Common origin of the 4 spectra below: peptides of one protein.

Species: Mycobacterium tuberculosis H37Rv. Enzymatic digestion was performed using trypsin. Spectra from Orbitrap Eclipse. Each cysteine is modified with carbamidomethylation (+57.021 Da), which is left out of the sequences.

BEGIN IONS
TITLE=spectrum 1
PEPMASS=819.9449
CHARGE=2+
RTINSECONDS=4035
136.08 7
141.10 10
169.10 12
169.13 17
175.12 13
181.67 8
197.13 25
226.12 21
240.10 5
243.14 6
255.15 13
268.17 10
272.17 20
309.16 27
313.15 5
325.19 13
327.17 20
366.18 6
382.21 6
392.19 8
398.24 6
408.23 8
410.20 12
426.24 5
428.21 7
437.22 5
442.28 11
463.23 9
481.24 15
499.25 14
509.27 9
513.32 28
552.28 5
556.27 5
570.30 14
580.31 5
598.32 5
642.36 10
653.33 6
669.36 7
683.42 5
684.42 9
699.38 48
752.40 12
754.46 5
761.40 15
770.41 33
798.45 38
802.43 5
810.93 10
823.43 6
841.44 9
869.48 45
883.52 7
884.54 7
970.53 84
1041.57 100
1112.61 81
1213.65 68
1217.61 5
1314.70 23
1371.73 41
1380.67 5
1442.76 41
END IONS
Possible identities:
1. VPAGTTAATAVGEAGLPR	almost certain
Explained peaks: 141.10: internal-PA-CO, 169.10: internal-PA, 169.13: a2, 175.12: y1, 197.13: b2, 226.12: internal-PAG, 255.15: y2-NH3, 268.17: b3, 272.17: y2, 325.19: b4, 327.17: internal-PAGT, 398.24: a5, 408.23: b5-H2O, 426.24: b5, 428.21: internal-PAGTT, 442.28: y4, 499.25: internal-PAGTTA, 509.27: b6-H2O, 513.32: y5, 580.31: b7-H2O, 598.32: b7, 642.36: y6, 669.36: b8, 699.38: y7, 752.40: b9-H2O, 761.40: y17-H2O^2+, 770.41: b9, 798.45: y8, 810.93: precursor-H2O^2+, 823.43: b10-H2O, 841.44: b10, 869.48: y9, 970.53: y10, 1041.57: y11, 1112.61: y12, 1213.65: y13, 1314.70: y14, 1371.73: y15, 1442.76: y16

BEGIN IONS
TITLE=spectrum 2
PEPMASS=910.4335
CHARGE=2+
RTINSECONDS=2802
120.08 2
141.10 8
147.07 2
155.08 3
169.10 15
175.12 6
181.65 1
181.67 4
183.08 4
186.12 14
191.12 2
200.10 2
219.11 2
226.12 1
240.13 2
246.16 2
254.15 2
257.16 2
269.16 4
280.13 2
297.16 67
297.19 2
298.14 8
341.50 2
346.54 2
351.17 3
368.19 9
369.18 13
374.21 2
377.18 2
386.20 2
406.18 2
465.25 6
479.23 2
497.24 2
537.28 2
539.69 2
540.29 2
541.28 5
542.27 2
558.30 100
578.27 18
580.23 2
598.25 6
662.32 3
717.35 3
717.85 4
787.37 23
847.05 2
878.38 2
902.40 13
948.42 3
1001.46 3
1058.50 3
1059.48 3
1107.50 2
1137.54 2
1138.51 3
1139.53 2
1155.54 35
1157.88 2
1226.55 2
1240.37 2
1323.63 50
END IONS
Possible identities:
1. (+42.01)-SAPAQPAPGVDGGDPSQAR	almost certain
Explained peaks: 141.10: internal-AP-CO, 155.08: internal-PG, 169.10: internal-AP, 175.12: y1, 183.08: b2-H2O, 200.10: internal-AQ, 226.12: internal-QP, 240.13: internal-APA, 246.16: y2, 254.15: internal-PGV, 280.13: b3-H2O, 297.16: internal-PAQ, 298.14: b3, 351.17: b4-H2O, 368.19: internal-APAQ, 369.18: b4, 374.21: y3, 465.25: internal-PAQPA, 479.23: b5-H2O, 497.24: b5, 540.29: y5-H2O, 541.28: y5-NH3, 558.30: y5, 578.27: y12^2+, 662.32: y14^2+, 717.35: y15-H2O^2+, 717.85: y15-H2O^2+ iso1, 787.37: y8, 902.40: y9, 1001.46: y10, 1058.50: y11, 1137.54: y12-H2O, 1138.51: y12-NH3, 1155.54: y12, 1323.63: y14

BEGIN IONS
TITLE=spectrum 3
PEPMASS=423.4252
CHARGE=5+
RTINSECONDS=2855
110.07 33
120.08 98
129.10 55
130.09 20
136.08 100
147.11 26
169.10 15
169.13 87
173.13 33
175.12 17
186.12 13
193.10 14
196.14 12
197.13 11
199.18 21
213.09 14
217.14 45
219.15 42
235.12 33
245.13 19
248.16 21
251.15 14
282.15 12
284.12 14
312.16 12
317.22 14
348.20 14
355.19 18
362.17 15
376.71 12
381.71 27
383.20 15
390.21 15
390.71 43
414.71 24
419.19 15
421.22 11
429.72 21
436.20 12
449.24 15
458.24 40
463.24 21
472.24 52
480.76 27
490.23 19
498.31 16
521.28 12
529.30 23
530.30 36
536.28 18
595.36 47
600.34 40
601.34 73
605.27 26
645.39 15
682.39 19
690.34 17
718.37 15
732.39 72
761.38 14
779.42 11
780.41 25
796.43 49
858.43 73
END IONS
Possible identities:
1. RKHTEAGYQFVNSPHITK	almost certain
Explained peaks: 110.07: immonium H, 120.08: immonium F, 129.10: y1-H2O, 130.09: y1-NH3, 136.08: immonium Y, 147.11: y1, 248.16: y2, 348.20: internal-PHI, 381.71: b7-H2O^2+, 390.21: y7-NH3^2+, 390.71: b7^2+, 436.20: internal-NSPH, 463.24: b8-H2O^2+, 472.24: b8^2+, 498.31: y4, 536.28: b9^2+, 595.36: y5, 682.39: y6, 780.41: b7, 796.43: y7
Probable second peptide in the scan: LLGKPASIDEAR, charge 3, m/z 423.91; its peaks: 175.12: y1, 490.23: y4, 690.34: y6, 761.38: y7, 858.43: y8

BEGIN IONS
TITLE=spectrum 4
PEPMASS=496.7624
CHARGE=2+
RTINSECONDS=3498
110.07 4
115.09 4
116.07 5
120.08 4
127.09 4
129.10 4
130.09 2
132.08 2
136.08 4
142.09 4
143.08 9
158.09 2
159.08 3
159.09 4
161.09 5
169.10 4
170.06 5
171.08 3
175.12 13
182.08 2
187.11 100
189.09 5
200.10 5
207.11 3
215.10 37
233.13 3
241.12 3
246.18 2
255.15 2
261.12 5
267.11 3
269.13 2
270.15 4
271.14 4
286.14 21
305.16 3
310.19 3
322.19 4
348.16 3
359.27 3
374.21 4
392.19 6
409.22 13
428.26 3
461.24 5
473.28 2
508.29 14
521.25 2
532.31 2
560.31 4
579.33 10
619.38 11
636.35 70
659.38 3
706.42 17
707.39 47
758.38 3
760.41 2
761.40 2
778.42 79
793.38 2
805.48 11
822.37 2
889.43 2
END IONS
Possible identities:
1. DVAAGAVSFR	almost certain
Explained peaks: 115.09: internal-AA-CO, 120.08: immonium F, 143.08: internal-AA, 158.09: y1-NH3, 175.12: y1, 187.11: a2, 200.10: internal-AAG, 215.10: b2, 271.14: internal-AAGA, 286.14: b3, 305.16: y2-NH3, 322.19: y2, 392.19: y3-NH3, 409.22: y3, 508.29: y4, 579.33: y5, 636.35: y6, 707.39: y7, 760.41: y8-H2O, 761.40: y8-NH3, 778.42: y8
Probable second peptide in the scan: STVSPYLVK, charge 2, m/z 497.28; its peaks: 189.09: b2, 246.18: y2, 359.27: y3, 619.38: y5, 706.42: y6, 805.48: y7

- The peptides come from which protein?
  Threonine--tRNA ligase (thrS, P9WFT5).

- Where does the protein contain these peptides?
  SAPAQPAPGVDGGDPSQAR (2-20), VPAGTTAATAVGEAGLPR (23-40), RKHTEAGYQFVNSPHITK (310-327), DVAAGAVSFR (641-650).

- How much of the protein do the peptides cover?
  Residues covered: 65; residues in the protein: 692; coverage: 9%.